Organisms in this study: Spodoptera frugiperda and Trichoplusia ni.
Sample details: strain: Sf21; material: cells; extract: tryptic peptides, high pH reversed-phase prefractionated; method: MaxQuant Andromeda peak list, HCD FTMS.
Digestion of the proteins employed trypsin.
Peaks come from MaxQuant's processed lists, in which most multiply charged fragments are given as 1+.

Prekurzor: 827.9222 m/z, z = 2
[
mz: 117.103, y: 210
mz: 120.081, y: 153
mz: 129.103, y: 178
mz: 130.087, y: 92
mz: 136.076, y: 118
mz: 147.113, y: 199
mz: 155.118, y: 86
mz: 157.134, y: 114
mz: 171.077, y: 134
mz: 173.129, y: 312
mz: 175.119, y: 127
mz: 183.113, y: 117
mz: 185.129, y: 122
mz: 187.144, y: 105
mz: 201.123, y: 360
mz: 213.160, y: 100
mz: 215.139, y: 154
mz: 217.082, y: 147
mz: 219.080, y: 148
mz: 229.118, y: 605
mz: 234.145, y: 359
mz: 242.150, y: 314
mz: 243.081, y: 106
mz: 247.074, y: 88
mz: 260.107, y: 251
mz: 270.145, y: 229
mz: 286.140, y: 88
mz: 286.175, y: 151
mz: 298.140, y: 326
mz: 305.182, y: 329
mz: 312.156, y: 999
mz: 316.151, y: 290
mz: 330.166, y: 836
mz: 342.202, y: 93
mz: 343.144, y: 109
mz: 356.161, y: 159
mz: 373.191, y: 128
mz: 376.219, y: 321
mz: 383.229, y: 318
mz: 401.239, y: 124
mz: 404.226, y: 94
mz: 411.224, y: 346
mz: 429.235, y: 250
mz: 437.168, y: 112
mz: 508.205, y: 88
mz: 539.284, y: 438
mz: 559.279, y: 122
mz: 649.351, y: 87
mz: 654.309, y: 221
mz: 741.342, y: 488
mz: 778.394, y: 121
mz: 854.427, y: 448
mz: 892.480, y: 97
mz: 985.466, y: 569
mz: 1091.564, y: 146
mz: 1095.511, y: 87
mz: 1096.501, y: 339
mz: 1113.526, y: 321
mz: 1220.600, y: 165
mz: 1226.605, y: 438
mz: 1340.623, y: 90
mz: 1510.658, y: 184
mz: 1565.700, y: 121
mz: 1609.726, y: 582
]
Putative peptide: LDTVLQMLSDYAASK
Posterior probability: 99%
Modifications: none
Calculated monoisotopic mass: 1653.8284 Da
Explained intensity: 67%
Source protein: Piwi-like protein Siwi (LOC118265711, A0A2H1VJ96)
Precursor neutral mass: 1653.830 Da
Assignments: 147.11 -> y1+, 234.15 -> y2+, 305.18 -> y3+, 376.22 -> y4+, 539.28 -> y5+, 654.31 -> y6+, 741.34 -> y7+, 854.43 -> y8+, 985.47 -> y9+, 1113.53 -> y10+, 1226.61 -> y11+, 229.12 -> b2+, 330.17 -> b3+, 429.24 -> b4+, 129.10 -> y1-H2O+, 130.09 -> y1-NH3+, 1095.51 -> y10-H2O+, 1096.50 -> y10-NH3+, 312.16 -> b3-H2O+, 411.22 -> b4-H2O+, 201.12 -> a2+, 401.24 -> a4+, 213.16 -> int. VL, 217.08 -> int. DT, 242.15 -> int. LQ, 260.11 -> int. QM, 298.14 -> int. DTV-H2O, 316.15 -> int. DTV, 373.19 -> int. LQM, 437.17 -> int. SDYA, 136.08 -> imm Y